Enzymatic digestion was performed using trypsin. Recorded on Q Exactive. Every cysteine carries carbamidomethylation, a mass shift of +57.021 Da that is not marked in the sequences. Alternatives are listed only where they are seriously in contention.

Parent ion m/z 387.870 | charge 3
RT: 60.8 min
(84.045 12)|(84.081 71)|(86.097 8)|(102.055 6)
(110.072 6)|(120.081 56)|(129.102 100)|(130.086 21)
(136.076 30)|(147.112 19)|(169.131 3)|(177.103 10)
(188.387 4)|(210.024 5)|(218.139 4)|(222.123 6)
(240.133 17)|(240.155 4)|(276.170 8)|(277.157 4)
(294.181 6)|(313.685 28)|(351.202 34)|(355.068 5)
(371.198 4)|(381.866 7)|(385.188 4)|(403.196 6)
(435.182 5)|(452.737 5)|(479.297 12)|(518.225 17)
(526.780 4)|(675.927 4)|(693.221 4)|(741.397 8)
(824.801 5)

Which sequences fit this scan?
  EKYDFKGFK (99%)

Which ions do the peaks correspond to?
{"84.045": "Imm-E-H2O", "84.081": "Imm-K-NH3", "102.055": "a1", "120.081": "Imm-F", "129.102": "y1-H2O", "130.086": "y1-NH3", "136.076": "Imm-Y", "147.112": "y1", "240.133": "b2-H2O", "240.155": "y4^2", "276.170": "y2-H2O", "277.157": "y2-NH3", "294.181": "y2", "313.685": "y5^2", "351.202": "y3", "371.198": "y6^2", "381.866": "prec-H2O^3", "403.196": "b3-H2O", "452.737": "y7^2", "479.297": "y4", "518.225": "b4-H2O", "741.397": "y6"}

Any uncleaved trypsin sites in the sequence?
Uncut after K2 and K6; total 2.

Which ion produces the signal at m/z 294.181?
m/z: 294.181 | Ion: y2 | Description: the last 2 residues (FK), charge 1+

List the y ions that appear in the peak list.
y1, y2, y3, y4, y5, y6 and y7.